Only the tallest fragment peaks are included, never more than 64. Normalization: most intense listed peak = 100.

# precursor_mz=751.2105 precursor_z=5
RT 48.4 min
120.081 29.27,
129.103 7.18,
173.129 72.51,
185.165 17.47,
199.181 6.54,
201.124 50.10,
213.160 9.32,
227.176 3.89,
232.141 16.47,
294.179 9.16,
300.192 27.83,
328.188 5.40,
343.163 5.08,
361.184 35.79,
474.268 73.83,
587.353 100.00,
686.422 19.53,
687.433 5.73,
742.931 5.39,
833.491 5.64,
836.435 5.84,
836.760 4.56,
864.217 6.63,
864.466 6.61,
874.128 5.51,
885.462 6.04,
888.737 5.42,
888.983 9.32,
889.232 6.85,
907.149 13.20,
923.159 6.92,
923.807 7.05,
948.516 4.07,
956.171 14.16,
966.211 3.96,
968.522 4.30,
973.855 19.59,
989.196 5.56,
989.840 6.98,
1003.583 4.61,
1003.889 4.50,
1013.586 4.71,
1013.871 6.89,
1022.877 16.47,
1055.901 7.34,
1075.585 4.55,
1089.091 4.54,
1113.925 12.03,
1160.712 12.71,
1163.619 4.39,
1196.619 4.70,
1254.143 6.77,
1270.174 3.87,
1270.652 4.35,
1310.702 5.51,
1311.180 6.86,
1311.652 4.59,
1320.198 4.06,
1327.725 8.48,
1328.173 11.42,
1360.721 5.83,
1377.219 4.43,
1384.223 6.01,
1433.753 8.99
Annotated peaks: F immonium (120.08) | a_2 (173.13) | int(IV-CO) (185.17) | int(II-CO) (199.18) | b_2 (201.12) | int(IV) (213.16) | int(II) (227.18) | y_2 (232.14) | y_5++ (294.18) | b_3 (300.19) | int(VLD) (328.19) | y_3 (361.18) | y_4 (474.27) | y_5 (587.35) | y_6 (686.42) | y_7 (833.49) | y_16++ (888.98) | y_8 (948.52) | b_26+++ (973.86) | b_27+++ (1022.88) | b_28+++ (1055.90) | y_28+++ (1075.59) | y_29+++ (1113.93) | y_11 (1163.62)
First choice: SIVLDSELEIHERIELVKKDLESGADFVIIEGR
How sure: 90%
Molecular formula: C166H275N43O55
Calculated monoisotopic mass: 3751.0044 Da
Error: +3.1 ppm
Organism: Methanococcus maripaludis

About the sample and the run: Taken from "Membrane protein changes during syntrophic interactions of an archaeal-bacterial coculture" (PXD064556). The study's record names Nitratidesulfovibrio vulgaris str. Hildenborough and Methanococcus maripaludis S2. Recorded for this sample: treatment: monoculture; material: whole cells; medium: CCMA medium, anaerobic, 37 °C; time: stationary phase. Enzymatic digestion was performed using trypsin. The mass spectrometer used was Orbitrap Exploris 480, with HCD as the fragmentation method.